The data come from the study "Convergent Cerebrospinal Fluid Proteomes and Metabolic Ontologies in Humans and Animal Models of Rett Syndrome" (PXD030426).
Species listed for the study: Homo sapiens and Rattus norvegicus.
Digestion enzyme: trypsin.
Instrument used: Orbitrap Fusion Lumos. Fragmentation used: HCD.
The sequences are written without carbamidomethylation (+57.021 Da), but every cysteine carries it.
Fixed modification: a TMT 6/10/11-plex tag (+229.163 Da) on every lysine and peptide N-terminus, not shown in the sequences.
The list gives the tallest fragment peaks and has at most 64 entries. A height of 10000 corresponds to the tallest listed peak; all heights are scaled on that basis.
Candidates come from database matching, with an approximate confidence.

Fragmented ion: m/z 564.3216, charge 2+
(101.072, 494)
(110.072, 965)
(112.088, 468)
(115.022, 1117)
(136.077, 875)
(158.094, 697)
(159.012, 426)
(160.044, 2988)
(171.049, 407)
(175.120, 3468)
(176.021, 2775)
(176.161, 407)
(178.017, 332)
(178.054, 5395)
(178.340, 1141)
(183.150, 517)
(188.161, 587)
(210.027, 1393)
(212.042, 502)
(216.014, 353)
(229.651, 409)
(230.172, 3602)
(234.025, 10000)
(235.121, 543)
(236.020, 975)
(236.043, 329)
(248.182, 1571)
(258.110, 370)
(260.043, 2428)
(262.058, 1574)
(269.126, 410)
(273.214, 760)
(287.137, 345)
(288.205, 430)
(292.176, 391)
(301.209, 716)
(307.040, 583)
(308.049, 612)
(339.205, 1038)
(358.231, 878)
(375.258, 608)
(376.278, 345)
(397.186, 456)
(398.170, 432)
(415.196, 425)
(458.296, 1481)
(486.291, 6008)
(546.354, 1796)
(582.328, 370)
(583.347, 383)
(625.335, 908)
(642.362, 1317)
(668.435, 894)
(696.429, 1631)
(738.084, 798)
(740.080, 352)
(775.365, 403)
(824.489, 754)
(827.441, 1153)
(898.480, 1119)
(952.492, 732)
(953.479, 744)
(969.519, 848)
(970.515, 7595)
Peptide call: AGQPLQER
Probability: 99%
Modified residues: only the fixed ones; Chemical formula: C45[13C]4H83N14[15N]O15; Calculated monoisotopic mass: 1126.6298 Da; Matched intensity: 32%; Cleavages seen: 7 of 7; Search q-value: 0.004; Species: Homo sapiens; Observed mass: 1126.629 Da; Order not shown by the fragments: none
Peak assignments: {"175.120": "y1 +R", "642.362": "y5", "827.441": "y7 +GQ", "301.209": "b1 +A", "358.231": "b2 +G", "486.291": "b3 +Q", "583.347": "b4 +P", "696.429": "b5 +L", "824.489": "b6 +Q", "158.094": "y1-17", "287.137": "y2-17", "415.196": "y3-17", "625.335": "y5-17", "273.214": "a1", "458.296": "a3", "668.435": "a5", "339.205": "QPL internal", "101.072": "Q immonium", "112.088": "R-17 immonium", "230.172": "cleaved tag"}